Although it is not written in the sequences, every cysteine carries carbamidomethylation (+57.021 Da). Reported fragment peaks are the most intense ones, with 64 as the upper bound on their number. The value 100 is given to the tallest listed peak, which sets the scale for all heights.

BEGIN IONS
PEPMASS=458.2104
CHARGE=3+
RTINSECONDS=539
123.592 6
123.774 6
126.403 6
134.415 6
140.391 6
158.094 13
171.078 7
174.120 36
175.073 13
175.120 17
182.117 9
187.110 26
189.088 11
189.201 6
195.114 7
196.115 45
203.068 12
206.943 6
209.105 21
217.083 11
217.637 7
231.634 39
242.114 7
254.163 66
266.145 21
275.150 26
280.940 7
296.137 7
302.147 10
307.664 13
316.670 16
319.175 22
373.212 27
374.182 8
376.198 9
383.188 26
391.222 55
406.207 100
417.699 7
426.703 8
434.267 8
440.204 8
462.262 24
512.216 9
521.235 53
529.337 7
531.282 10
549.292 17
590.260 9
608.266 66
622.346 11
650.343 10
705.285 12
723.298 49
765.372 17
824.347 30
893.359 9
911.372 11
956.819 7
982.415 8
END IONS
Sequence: RPHASTDSDSSGR (99%)
Cleavages seen: 10 of 12
Observed mass: 1371.609 Da
Labelled peaks:
- y1-NH3, 158.094
- int ST-H2O, 171.078
- int SS, 175.073
- y1, 175.120
- b3-H2O++, 187.110
- int ST, 189.088
- b3++, 196.115
- int DS, 203.068
- int HA, 209.105
- int TD, 217.083
- b4++, 231.634
- b2, 254.163
- b5-H2O++, 266.145
- b5++, 275.150
- int HAS, 296.137
- y3-NH3, 302.147
- b6-H2O++, 316.670
- y3, 319.175
- b3-H2O, 373.212
- b7-H2O++, 374.182
- b7++, 383.188
- b3, 391.222
- y4, 406.207
- b8-H2O++, 417.699
- b8++, 426.703
- a4, 434.267
- b4, 462.262
- y5, 521.235
- b5-H2O, 531.282
- b5, 549.292
- y6-H2O, 590.260
- y6, 608.266
- a6, 622.346
- b6, 650.343
- y7-H2O, 705.285
- y7, 723.298
- b7, 765.372
- y8, 824.347
- y9-H2O, 893.359
- y9, 911.372
- y10, 982.415

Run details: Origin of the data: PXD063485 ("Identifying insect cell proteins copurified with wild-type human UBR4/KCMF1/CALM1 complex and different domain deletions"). Sample origin: Trichoplusia ni. Peptides were generated by digestion with trypsin. The measurements used Orbitrap Exploris 480 as the mass spectrometer and HCD for fragmentation.